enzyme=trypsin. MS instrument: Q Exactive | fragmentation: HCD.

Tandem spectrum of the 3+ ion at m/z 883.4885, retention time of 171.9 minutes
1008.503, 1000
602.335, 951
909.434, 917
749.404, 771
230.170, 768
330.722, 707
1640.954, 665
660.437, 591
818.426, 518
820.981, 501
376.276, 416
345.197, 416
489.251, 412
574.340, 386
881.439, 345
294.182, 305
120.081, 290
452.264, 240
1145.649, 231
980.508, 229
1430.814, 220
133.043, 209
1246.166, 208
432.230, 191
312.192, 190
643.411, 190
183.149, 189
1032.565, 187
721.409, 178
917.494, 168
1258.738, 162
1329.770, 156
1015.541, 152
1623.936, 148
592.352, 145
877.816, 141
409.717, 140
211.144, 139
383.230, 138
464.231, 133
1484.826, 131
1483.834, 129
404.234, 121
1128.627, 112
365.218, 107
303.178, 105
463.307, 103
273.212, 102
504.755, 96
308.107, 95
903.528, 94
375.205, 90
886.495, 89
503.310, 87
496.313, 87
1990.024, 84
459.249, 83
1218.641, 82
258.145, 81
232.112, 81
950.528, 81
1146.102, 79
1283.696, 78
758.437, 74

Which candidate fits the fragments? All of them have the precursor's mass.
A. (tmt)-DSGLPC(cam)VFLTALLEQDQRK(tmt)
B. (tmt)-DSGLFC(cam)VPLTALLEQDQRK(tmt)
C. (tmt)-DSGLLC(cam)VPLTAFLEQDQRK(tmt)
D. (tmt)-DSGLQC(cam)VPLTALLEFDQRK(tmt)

B, namely (tmt)-DSGLFC(cam)VPLTALLEQDQRK(tmt). The number of matched b and y ions is 15 for A, 21 for B, 11 for C and 8 for D.

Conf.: high, 99%
Marked peaks:
* 376.276 = y1
* 660.437 = y3
* 330.722 = y3^2
* 903.528 = y5
* 452.264 = y5^2
* 1032.565 = y6
* 1145.649 = y7
* 1258.738 = y8
* 1329.770 = y9
* 1430.814 = y10
* 1640.954 = y12
* 820.981 = y12^2
* 950.528 = y14^2
* 345.197 = b1
* 432.230 = b2
* 489.251 = b3
* 602.335 = b4
* 749.404 = b5
* 909.434 = b6
* 1008.503 = b7
* 1218.641 = b9
* 643.411 = y3-NH3
* 758.437 = y4-NH3
* 886.495 = y5-NH3
* 1015.541 = y6-NH3
* 1128.627 = y7-NH3
* 1623.936 = y12-NH3
* 404.234 = a2
* 574.340 = a4
* 721.409 = a5
* 881.439 = a6
* 980.508 = a7
* 877.816 = prec-NH3^3
* 183.149 = internal-PL-CO
* 211.144 = internal-PL
* 258.145 = internal-SGL
* 294.182 = internal-PLT-H2O
* 308.107 = internal-FC(cam)
* 312.192 = internal-PLT
* 383.230 = internal-PLTA
* 496.313 = internal-PLTAL
* 120.081 = Imm-F
* 133.043 = Imm-C(cam)
* 230.170 = tag ion